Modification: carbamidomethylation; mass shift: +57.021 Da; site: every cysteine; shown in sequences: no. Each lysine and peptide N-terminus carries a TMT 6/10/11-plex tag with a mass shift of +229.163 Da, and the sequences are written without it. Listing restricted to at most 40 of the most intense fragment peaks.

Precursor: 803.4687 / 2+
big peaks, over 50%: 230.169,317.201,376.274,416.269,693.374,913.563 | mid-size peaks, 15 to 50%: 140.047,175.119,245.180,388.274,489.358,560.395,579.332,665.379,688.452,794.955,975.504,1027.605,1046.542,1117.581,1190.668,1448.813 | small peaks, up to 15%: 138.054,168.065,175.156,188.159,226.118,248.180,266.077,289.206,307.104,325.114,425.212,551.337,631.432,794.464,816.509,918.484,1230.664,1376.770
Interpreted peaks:
- 226.12: internal-PQ
- 230.17: intact tag
- 289.21: a1
- 317.20: b1
- 376.27: y1
- 388.27: a2
- 416.27: b2
- 425.21: internal-PQGAA
- 489.36: y2
- 551.34: a3
- 560.40: y3
- 579.33: b3
- 631.43: y4
- 665.38: a4
- 688.45: y5
- 693.37: b4
- 794.46: precursor-H2O²⁺
- 794.96: precursor-NH3²⁺
- 816.51: y6
- 913.56: y7
- 918.48: b6
- 975.50: b7
- 1027.61: y8
- 1046.54: b8
- 1117.58: b9
- 1190.67: y9
- 1230.66: b10
Proposed peptide: SVYNPQGAAIK 99%
PTMs: only the fixed ones; Formula: C67[13C]8H122N16[15N]2O20; Precursor error: -3.9 ppm; Explained intensity: 83%; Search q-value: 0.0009; Protein match: Alpha-mannosidase (NEMVEDRAFT_v1g244860, A7SFA1); Residues: 510-520; Taxon: Nematostella vectensis; Peptide ends: one end was not made by the enzyme; Order not shown by the fragments: none

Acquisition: Sample species: Nematostella vectensis. Proteins were subjected to digestion with trypsin. Which instrument? Q Exactive.